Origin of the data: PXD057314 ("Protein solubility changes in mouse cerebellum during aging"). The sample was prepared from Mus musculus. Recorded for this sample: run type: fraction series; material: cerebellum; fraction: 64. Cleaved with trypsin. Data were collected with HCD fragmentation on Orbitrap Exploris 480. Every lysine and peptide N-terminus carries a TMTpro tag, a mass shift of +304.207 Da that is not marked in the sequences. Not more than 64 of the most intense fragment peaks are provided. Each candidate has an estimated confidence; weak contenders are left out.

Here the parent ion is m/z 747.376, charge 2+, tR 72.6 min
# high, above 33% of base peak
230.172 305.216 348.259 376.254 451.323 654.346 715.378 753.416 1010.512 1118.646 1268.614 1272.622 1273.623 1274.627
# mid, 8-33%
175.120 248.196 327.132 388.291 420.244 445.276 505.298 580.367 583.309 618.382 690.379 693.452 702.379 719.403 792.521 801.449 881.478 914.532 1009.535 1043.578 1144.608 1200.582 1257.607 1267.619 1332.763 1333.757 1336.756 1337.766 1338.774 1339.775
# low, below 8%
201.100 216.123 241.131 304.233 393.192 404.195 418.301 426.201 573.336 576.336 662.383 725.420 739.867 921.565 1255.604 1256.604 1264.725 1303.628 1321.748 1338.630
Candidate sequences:
1. DYAVQQYM(+15.99)R (prob. 0.90)
Mods: oxidation on M8; Chemical formula: C59[13C]7H101N15[15N]2O20S; Calculated mass: 1492.7305 Da; Cleavages seen: 7 of 8; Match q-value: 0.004; Observed mass: 1492.737 Da; Order taken from the database: Y7-M8
Annotated peaks: y(1)+ 175.120; b(1)+ 420.244; b(2)+ 583.309; b(3)+ 654.346; b(4)+ 753.416; b(5)+ 881.478; b(6)+ 1009.535; y(8)-CH4SO+ 1010.512; a(4)+ 725.420; precursor-CH4SO++ 715.378; cleaved tag 305.216